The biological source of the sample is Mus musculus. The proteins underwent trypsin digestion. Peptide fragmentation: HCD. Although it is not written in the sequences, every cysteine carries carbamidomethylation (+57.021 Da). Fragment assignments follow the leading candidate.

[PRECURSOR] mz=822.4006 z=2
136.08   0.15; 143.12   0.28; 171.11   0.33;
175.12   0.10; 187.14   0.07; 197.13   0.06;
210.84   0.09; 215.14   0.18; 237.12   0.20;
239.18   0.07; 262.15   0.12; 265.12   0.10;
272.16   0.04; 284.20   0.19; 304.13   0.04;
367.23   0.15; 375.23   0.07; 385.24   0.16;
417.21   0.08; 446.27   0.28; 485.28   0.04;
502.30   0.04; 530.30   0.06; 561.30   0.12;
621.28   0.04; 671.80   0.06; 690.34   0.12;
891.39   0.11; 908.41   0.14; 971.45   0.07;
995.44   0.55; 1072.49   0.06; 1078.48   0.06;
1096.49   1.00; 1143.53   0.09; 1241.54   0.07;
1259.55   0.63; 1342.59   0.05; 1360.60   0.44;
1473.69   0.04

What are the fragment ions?
y1 = 175.12, y2 = 262.15, y3 = 375.23, y4 = 446.27, y5 = 561.30, y6 = 690.34, y7 = 908.41, y8 = 995.44, y9 = 1096.49, y10 = 1259.55, y11 = 1360.60, y12 = 1473.69, b2 = 171.11, b3 = 284.20, b4 = 385.24, y7-NH3 = 891.39, y9-H2O = 1078.48, y10-H2O = 1241.54, y10-H2O++ = 621.28, y11-H2O = 1342.59, y11-H2O++ = 671.80, b4-H2O = 367.23, b5-H2O = 530.30, a2 = 143.12, int LT-CO = 187.14, int LT-H2O = 197.13, int LT = 215.14, int TY-CO = 237.12, int TY = 265.12, int ALS = 272.16, immonium Y = 136.08

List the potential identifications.
GLLTYTSW[+31.9898]EDALSR
Confidence: 0.90
Not ruled out: none found

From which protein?
NADH-ubiquinone oxidoreductase 75 kDa subunit, mitochondrial (Ndufs1, Q91VD9), residues 312 to 325.

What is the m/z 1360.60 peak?
The signal at m/z 1360.60 corresponds to y11, namely the last 11 residues (TYTSWEDALSR), charge 1+.

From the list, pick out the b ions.
b2, b3 and b4.